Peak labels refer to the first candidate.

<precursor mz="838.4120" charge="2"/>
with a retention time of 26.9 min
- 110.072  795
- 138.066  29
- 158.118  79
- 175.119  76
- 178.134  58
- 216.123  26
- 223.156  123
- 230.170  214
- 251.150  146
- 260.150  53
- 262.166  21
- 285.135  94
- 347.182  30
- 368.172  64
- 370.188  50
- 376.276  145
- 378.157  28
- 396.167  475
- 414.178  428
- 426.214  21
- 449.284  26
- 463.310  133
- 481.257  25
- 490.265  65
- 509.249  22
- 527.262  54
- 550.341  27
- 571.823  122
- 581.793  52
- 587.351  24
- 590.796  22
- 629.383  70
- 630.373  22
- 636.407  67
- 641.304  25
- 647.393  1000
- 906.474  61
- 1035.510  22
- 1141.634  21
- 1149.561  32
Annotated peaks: 376.276: y1, 463.310: y2, 550.341: y3, 647.393: y4, 906.474: y7, 1035.510: y8, 1149.561: y9, 414.178: b3, 527.262: b4, 641.304: b5, 629.383: y4-H2O, 630.373: y4-NH3, 396.167: b3-H2O, 509.249: b4-H2O, 223.156: internal HL-CO, 251.150: internal HL, 285.135: internal FH, 110.072: imm H, 230.170: tag ion
Rank 1: EFHLNESGDPSSK[+229.1629]
Probability correct: 0.99
Lower-ranked matches: nothing close
Error: +2.5 ppm; Share of listed intensity explained: 80%; Order taken from the database: E1-H3, S7-D9

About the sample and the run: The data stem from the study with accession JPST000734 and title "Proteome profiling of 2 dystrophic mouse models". The sample is from Mus musculus. Sample details: strain: C57BL/6 background; material: tibialis anterior muscle; health: mixed: healthy and Duchenne muscular dystrophy models; multiplexed genotypes: wild type, mdx, mdx52 (3 mice each); fraction: IEF fraction 43. Protease used: trypsin. Fragmentation was carried out by HCD, with Q Exactive as the instrument.